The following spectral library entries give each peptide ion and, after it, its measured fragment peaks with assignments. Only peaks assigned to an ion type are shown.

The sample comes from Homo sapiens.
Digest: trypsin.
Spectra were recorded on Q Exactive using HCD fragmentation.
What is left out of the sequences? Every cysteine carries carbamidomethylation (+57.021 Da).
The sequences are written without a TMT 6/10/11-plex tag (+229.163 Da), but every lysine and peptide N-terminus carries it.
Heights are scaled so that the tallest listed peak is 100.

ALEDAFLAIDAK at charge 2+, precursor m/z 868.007
120.081=7 immonium F
230.170=84 intact tag
273.213=22 a1
301.208=48 b1
334.140=4 int. DAF
376.276=31 y1
386.297=9 a2
414.292=24 b2
447.313=100 y2
515.340=7 a3
543.335=26 b3
562.340=30 y3
658.362=91 b4
675.425=18 y4
701.405=5 a5
729.399=46 b5
746.462=28 y5
848.473=17 a6
859.549=14 y6
876.467=50 b6
961.559=5 a7
989.552=36 b7
1006.613=12 y7
1060.588=34 b8
1077.652=17 y8
1173.670=8 b9
1192.677=8 y9
1288.699=22 b10
1321.723=6 y10
1434.803=6 y11
Estimated confidence: 99%

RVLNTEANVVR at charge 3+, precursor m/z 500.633
158.092=14 y1-17
175.119=71 y1
186.087=8 int. AN
193.639=18 b1^2
230.170=40 intact tag
257.160=11 y2-17
274.187=10 y2
373.256=10 y3
468.313=38 b2-17
470.271=8 y4-17
471.782=35 b6^2
487.297=22 y4
494.960=12 prec-17^3
507.300=32 b7^2
555.810=8 b8-17^2
558.335=49 y5
564.322=100 b8^2
581.396=23 b3-17
613.856=11 b9^2
687.380=23 y6
695.440=14 b4-17
788.428=23 y7
902.466=9 y8
942.554=8 b6
1127.638=16 b8
Estimated confidence: 99%

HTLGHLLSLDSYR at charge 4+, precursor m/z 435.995
136.076=19 immonium Y
158.092=8 y1-17
175.119=37 y1
230.170=63 intact tag
338.182=20 y2
367.229=20 b1
379.220=16 b5-18^2
388.224=91 b5^2
425.214=70 y3
444.764=18 b6^2
468.277=15 b2
540.241=51 y4
581.359=38 b3
620.372=15 b4-18
638.382=100 b4
740.355=35 y6
775.440=13 b5
Estimated confidence: 99%

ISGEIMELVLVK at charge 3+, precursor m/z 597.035
185.165=7 int. LV-28
213.160=5 int. LV
215.139=3 int. EI-28
230.170=24 intact tag
233.096=3 int. ME-28
243.080=2 int. ME-18
243.134=2 int. EI
261.090=15 int. ME
315.260=6 a1
343.254=9 b1
374.174=3 int. EIM
376.276=71 y1
430.287=5 b2
475.345=83 y2
487.308=4 b3
588.359=10 a4
588.429=61 y3
616.351=66 b4
687.497=20 y4
701.441=9 a5
711.425=3 b5-18
729.435=100 b5
800.580=4 y5
832.482=3 a6
860.475=35 b6
961.525=8 a7
989.519=73 b7
1102.603=10 b8
Estimated confidence: 99%